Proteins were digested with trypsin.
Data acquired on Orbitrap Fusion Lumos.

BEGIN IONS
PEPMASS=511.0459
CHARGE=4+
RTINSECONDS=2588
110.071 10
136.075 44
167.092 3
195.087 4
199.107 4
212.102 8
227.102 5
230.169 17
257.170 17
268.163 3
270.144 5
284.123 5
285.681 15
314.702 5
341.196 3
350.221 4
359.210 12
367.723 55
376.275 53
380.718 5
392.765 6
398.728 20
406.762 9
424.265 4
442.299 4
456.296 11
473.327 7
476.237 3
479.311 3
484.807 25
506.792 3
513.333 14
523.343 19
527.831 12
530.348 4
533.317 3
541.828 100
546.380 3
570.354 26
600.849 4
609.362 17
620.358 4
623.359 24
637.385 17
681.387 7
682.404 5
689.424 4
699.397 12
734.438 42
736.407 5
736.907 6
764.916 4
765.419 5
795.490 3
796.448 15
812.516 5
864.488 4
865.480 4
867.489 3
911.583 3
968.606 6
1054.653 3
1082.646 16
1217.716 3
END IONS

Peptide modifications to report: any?
Modified: yes (a TMT 6/10/11-plex tag on the N-terminus and a TMT 6/10/11-plex tag on K14).

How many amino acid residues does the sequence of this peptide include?
Residue count: 14.

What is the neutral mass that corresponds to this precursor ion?
Evaluating 4 × (m/z − 1.00728) gives 2040.154 Da.

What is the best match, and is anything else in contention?
[TMT6plex]-RIEAIVGNYPEGHK[TMT6plex]
Reliability: very high

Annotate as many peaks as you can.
{"Imm-H": 110.071, "Imm-Y": 136.075, "internal-GH-CO": 167.092, "internal-GH": 195.087, "internal-PE-CO": 199.107, "internal-PE": 227.102, "intact tag": 230.169, "y2^2+": 257.170, "internal-PEG": 284.123, "y3^2+": 285.681, "b3^2+": 314.702, "y4-H2O^2+": 341.196, "b4^2+": 350.221, "y1": 376.275, "y5^2+": 398.728, "b5^2+": 406.762, "b6^2+": 456.296, "b7^2+": 484.807, "prec-NH3^4+": 506.792, "y2": 513.333, "b8-NH3^2+": 533.317, "b8^2+": 541.828, "y3": 570.354, "b9^2+": 623.359, "y4-H2O": 681.387, "b4-NH3": 682.404, "y4": 699.397, "b11^2+": 736.407, "b11^2+ isotope": 736.907, "b12^2+": 764.916, "b12^2+ isotope": 765.419, "b5-NH3": 795.490, "y5": 796.448, "b5": 812.516, "b6": 911.583, "b7": 968.606, "a8": 1054.653, "b8": 1082.646}